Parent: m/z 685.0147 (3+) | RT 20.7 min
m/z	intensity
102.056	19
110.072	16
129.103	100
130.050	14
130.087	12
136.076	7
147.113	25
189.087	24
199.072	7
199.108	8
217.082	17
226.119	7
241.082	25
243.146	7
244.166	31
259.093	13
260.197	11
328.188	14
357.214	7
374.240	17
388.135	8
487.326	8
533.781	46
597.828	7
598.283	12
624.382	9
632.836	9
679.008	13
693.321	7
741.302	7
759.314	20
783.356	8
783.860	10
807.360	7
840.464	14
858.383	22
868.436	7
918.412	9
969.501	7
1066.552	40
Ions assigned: no assignments
Candidate: no reliable match

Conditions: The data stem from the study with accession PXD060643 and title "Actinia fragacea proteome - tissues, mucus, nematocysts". Sample source (organism): Actinia fragacea. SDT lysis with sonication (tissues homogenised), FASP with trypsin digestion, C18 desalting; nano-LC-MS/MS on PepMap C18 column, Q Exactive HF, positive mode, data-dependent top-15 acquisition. Sample conditions: extract: SDT buffer protein extract, trypsin digest. Cleavage enzyme: trypsin. The spectra come from Q Exactive HF, and fragmentation was by HCD.